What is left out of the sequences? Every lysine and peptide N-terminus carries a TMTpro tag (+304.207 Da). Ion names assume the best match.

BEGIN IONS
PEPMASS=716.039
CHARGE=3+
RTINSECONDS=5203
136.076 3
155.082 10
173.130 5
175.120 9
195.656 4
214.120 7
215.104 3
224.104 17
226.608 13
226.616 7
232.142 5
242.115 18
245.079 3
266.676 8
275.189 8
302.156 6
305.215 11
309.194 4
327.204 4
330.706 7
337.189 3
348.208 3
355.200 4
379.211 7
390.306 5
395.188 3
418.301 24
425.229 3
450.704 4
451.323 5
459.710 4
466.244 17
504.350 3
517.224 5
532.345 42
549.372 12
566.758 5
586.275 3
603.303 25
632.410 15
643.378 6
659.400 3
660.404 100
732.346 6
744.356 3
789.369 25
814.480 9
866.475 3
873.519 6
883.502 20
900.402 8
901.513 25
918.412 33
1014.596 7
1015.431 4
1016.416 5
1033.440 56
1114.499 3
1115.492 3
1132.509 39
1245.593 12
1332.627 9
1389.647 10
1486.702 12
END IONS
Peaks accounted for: 175.120 is y1, 232.142 is y2, 379.211 is y3, 466.244 is y4, 603.303 is y5, 302.156 is y5^2, 732.346 is y6, 789.369 is y7, 395.188 is y7^2, 918.412 is y8, 459.710 is y8^2, 1033.440 is y9, 517.224 is y9^2, 1132.509 is y10, 566.758 is y10^2, 1245.593 is y11, 1332.627 is y12, 1389.647 is y13, 1486.702 is y14, 418.301 is b1, 532.345 is b2, 660.404 is b3, 814.480 is b5, 901.513 is b6, 1014.596 is b7, 586.275 is y5-NH3, 900.402 is y8-H2O, 450.704 is y8-H2O^2, 1015.431 is y9-H2O, 1016.416 is y9-NH3, 1114.499 is y10-H2O, 1115.492 is y10-NH3, 643.378 is b3-NH3, 883.502 is b6-H2O, 390.306 is a1, 504.350 is a2, 632.410 is a3, 873.519 is a6, 155.082 is PG internal, 215.104 is VD internal, 224.104 is PGS-H2O internal, 242.115 is PGS internal, 245.079 is DE internal, 355.200 is PGSI internal, 305.215 is whole tag
Sequence: LNQPGSIVDEGEHSFGR (0.99)
Modifications: only the fixed ones | Calculated mass: 2145.0775 Da | Intensity explained: 86% | Bonds covered: 16 of 16 | Residues the ladder does not order: none

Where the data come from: Taxonomy: Mus musculus. Sample details: run type: fraction series; material: neocortex; fraction: basic pH fraction 54. Proteins were digested with trypsin. The instrument in this experiment was Orbitrap Exploris 480; ions were fragmented by HCD.